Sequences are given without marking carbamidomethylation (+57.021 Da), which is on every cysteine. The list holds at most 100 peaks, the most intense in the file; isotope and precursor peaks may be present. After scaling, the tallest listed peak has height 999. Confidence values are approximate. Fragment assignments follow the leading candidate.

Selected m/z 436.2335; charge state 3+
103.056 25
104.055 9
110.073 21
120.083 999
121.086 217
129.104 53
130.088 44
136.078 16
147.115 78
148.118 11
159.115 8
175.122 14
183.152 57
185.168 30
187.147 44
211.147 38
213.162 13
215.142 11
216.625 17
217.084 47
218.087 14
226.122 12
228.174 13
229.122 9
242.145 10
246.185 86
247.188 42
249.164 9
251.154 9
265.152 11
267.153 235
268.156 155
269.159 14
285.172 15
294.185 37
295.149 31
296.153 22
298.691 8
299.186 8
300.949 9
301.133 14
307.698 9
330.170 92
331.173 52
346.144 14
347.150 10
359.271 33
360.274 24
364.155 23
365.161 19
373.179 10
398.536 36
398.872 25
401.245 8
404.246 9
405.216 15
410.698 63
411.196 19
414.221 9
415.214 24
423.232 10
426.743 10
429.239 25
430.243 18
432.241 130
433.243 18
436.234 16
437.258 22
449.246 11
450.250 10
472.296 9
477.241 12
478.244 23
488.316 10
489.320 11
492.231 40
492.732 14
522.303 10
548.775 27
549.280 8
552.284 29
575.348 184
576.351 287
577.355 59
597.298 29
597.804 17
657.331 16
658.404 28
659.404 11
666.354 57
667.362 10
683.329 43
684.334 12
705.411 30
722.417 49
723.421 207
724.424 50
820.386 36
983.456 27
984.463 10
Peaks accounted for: 175.12 y1 +R, 552.28 y4 +DVY, 683.33 y5 +M, 820.39 y6 +H, 410.70 y6²⁺, 983.46 y7 +Y, 492.23 y7²⁺, 548.78 y8²⁺ +L, 597.30 y9²⁺ +P, 398.54 y9³⁺, 211.15 b2 +LP, 183.15 a2, 436.23 precursor³⁺, 104.06 immonium M, 110.07 immonium H, 136.08 immonium Y, 398.87 y9³⁺ iso1, 411.20 y6²⁺ iso1, 492.73 y7²⁺ iso1, 549.28 y8²⁺ iso1, 597.80 y9²⁺ iso1, 684.33 y5 iso1, 984.46 y7 iso1
Interpretation: LPLYHMDVYR [good]
PTMs: none | Calculated monoisotopic mass: 1305.6540 Da | Intensity explained: 13% | Backbone bonds with an ion: 7 of 9 | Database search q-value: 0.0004 | Observed mass: 1305.679 Da | Order taken from the database: D7-Y9
Another precursor seems to contribute: FFSEIVK, 2+, precursor 435.25. Ions: 147.12 y1, 246.19 y2, 295.15 b2, 359.27 y3, 488.32 y4, 575.35 y5, 722.42 y6

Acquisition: The sample: material: bacterial cells; medium: meat simulation medium; time: exponential growth phase. Digestion protease: trypsin. Acquisition details: instrument Q Exactive HF-X, fragmentation HCD.